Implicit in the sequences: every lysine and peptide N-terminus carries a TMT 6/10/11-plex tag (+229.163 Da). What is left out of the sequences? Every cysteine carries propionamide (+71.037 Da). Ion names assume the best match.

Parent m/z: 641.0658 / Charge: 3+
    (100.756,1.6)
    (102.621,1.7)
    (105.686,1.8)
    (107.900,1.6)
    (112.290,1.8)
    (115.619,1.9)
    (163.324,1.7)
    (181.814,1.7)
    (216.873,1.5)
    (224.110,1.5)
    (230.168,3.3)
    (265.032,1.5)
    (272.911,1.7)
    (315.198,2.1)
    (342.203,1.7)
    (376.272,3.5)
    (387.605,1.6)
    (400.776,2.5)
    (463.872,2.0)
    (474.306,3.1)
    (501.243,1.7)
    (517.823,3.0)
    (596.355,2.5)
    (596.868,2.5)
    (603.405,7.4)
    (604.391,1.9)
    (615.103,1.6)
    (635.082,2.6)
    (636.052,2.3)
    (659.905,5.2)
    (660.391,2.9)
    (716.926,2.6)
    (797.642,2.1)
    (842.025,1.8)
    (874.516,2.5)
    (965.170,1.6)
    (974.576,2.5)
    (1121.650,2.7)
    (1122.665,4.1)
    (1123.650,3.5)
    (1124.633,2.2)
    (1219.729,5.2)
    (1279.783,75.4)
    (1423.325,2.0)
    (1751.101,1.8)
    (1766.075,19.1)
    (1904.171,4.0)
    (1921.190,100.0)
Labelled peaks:
* 230.168 = intact tag
* 376.272 = y1
* 400.776 = b3²⁺
* 474.306 = b4²⁺
* 517.823 = b5²⁺
* 603.405 = y3
* 659.905 = b8²⁺
* 716.926 = b9²⁺
* 974.576 = y7
* 1121.650 = y8
* 1219.729 = b7
* 1921.190 = parent
Proposed sequence: KNVFSGQVNIK (fairly confident)
Modifications: only the fixed ones
Elemental formula: C79[13C]12H152N19[15N]3O22
Monoisotopic mass: 1920.1765 Da
Error: -0.5 ppm
Share of listed intensity explained: 46%
Bonds covered: 7 of 10
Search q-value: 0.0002
Precursor neutral mass: 1920.176 Da
Residues the ladder does not order: K1-V3, G6-Q7

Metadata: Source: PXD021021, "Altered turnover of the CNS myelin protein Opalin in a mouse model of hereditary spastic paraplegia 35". Biological source: Mus musculus. Experimental condition: material: brain myelin; mixed conditions: wild type and FA2H knockout at 6, 13 and 17 months. Protease for the digest: trypsin. Measurements were performed with LTQ Orbitrap Velos as the instrument. Multiply charged fragments may be listed at their singly charged m/z, since the data were charge-deconvoluted.